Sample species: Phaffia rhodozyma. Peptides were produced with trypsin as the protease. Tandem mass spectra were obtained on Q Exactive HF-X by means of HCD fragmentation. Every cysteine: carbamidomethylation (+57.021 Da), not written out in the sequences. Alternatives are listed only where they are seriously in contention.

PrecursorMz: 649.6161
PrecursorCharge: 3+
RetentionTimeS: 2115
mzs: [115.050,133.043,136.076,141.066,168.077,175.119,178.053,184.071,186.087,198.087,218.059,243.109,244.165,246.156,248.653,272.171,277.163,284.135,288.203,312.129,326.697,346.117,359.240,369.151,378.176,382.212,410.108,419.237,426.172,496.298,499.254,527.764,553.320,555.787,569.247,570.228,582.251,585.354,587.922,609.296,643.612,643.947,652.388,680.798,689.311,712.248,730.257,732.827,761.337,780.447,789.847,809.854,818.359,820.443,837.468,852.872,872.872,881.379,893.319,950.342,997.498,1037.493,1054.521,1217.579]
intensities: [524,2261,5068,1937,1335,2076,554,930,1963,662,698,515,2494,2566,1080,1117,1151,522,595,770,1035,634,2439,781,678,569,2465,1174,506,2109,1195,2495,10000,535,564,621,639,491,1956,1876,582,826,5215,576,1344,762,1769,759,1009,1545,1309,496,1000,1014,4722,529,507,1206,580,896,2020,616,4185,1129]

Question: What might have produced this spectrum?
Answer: {"GGAGS[Dehydrated]GGGSCYGCGQVGHLAR": "fairly confident"}

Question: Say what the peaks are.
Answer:
  175.12 y1 +R
  246.16 y2 +A
  359.24 y3 +L
  496.30 y4 +H
  248.65 y4(2+)
  553.32 y5 +G
  277.16 y5(2+)
  652.39 y6 +V
  326.70 y6(2+)
  780.45 y7 +Q
  837.47 y8 +G
  419.24 y8(2+)
  997.50 y9 +C
  499.25 y9(2+)
  1054.52 y10 +G
  527.76 y10(2+)
  1217.58 y11 +Y
  609.30 y11(2+)
  689.31 y12(2+) +C
  732.83 y13(2+) +S
  761.34 y14(2+) +G
  789.85 y15(2+) +G
  818.36 y16(2+) +G
  852.87 y17(2+) +S[Dehydrated]
  881.38 y18(2+) +G
  587.92 y18(3+)
  115.05 b2 +GG
  186.09 b3 +A
  243.11 b4 +G
  312.13 b5 +S[Dehydrated]
  369.15 b6 +G
  426.17 b7 +G
  570.23 b9 +GS
  730.26 b10 +C
  893.32 b11 +Y
  950.34 b12 +G
  382.21 y7-17(2+)
  820.44 y8-17
  1037.49 y10-17
  680.80 y12-17(2+)
  872.87 y18-17(2+)
  168.08 b3-18
  712.25 b10-18
  284.14 a5
  643.61 p-18(3+)
  184.07 internal GS[Dehydrated]G
  198.09 internal AGS[Dehydrated]
  218.06 internal GC
  346.12 internal CGQ
  133.04 Imm-C(cam)
  136.08 Imm-Y
  643.95 p-18(3+)+i